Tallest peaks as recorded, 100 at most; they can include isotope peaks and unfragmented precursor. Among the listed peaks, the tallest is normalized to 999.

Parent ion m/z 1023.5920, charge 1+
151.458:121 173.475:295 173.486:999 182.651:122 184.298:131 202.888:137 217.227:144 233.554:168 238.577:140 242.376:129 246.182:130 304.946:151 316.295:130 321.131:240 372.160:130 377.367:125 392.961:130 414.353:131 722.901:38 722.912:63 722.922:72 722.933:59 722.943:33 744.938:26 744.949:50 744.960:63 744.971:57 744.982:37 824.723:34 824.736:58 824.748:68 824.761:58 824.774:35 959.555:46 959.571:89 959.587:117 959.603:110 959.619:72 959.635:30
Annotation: 246.182 y2 | 372.160 b3 | 959.587 prec-CH4SO
Proposed peptides:
1) (-17.03)-QLM(+15.99)PLPVKV (prob. 90%)
Mods: cyclisation to pyroglutamate on the N-terminus and oxidation on M3 | Formula: C48H82N10O12S | Theoretical neutral mass: 1022.5834 Da | Bond coverage: 2 of 8 | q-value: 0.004 | Protein: E3 ISG15--protein ligase HERC5 (HERC5, Q9UII4) | Residues: 336-344 | Organism: Homo sapiens | Stretches of unproven order: Q1-M3, P4-V7, K8-V9

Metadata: Source species: Homo sapiens. Sample details: run type: fraction series; strain: SK-N-MC expressing HLA-A*02:01; material: cells; health: Ewing sarcoma; treatment: untreated; extract: HLA class I peptides (bb7.2 immunoprecipitation); fraction: 2. A protease was not used on the sample before the peptides were measured. MS instrument: Orbitrap Fusion.